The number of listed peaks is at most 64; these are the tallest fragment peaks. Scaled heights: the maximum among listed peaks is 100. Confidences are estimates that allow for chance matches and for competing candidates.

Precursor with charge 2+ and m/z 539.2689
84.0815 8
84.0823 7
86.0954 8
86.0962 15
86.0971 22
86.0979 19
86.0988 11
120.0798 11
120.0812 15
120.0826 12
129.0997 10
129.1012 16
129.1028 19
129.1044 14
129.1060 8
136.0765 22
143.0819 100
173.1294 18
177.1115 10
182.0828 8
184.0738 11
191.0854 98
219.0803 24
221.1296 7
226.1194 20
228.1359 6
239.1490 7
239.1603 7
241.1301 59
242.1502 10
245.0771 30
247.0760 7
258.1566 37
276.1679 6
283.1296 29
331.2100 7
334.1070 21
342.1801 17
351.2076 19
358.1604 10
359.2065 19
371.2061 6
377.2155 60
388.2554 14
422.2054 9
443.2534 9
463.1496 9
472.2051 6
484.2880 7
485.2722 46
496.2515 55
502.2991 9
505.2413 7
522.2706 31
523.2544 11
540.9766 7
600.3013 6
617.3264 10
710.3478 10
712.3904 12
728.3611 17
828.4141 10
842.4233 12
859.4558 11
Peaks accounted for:
- 388.2554: y3
- 502.2991: y4
- 859.4558: y7
- 219.0803: b2
- 334.1070: b3
- 463.1496: b4
- 242.1502: y2-H2O
- 484.2880: y4-H2O
- 485.2722: y4-NH3
- 842.4233: y7-NH3
- 191.0854: a2
- 358.1604: int. DEI
- 371.2061: int. NKQ
- 472.2051: int. DEIN
- 84.0815: imm K-NH3
- 86.0962: imm L/I
Proposed sequence: SMDEINKQL [0.99]
PTMs: none
Precursor mass error: +5.6 ppm
Intensity explained: 26%
Protein match: Translin-associated protein X (TSNAX, Q99598)
Residues: 144-152
Species: Homo sapiens
Neutral mass: 1076.523 Da
Stretches of unproven order: S1-M2, K7-L9

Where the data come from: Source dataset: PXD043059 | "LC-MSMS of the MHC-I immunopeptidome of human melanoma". Origin (species): Homo sapiens. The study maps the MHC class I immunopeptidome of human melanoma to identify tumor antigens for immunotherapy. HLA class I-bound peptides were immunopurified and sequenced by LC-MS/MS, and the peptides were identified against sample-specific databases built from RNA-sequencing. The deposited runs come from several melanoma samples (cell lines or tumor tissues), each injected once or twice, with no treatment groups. Experimental condition: extract: MHC class I immunoprecipitated peptides. Proteolytic digestion was not part of the sample preparation. The instrument was orbitrap.